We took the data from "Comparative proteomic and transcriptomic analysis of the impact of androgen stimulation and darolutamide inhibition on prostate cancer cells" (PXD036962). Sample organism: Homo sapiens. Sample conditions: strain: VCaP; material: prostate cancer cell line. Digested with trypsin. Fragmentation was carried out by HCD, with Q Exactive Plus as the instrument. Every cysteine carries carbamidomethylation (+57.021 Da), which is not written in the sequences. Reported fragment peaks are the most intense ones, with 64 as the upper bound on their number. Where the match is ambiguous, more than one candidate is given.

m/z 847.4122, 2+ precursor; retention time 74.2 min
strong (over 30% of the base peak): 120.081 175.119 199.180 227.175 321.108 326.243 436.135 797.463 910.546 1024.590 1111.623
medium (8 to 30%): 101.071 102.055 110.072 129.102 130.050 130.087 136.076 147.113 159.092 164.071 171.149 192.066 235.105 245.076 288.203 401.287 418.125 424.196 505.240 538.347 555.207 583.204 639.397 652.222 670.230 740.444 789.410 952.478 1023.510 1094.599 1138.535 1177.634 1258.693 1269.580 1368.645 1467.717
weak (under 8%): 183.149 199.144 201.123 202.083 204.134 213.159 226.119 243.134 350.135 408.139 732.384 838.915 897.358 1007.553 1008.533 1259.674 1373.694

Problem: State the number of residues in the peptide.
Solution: The peptide is 14 residues long.

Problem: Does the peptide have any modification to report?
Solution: Yes, the peptide bears formylation on the N-terminus.

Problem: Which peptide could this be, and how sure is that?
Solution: (fo)-YEDFSNLGTTHLLR, 90%

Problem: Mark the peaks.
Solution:
175.119: y1
288.203: y2
401.287: y3
538.347: y4
639.397: y5
740.444: y6
797.463: y7
910.546: y8
1024.590: y9
1111.623: y10
1258.693: y11
192.066: b1
321.108: b2
436.135: b3
583.204: b4
670.230: b5
897.358: b7
1094.599: y10-17
418.125: b3-18
652.222: b5-18
164.071: a1
408.139: a3
555.207: a4
199.180: internal LL-28
202.083: internal SN
227.175: internal LL
235.105: internal FS
245.076: internal ED
350.135: internal DFS
102.055: immonium E
110.072: immonium H
120.081: immonium F
136.076: immonium Y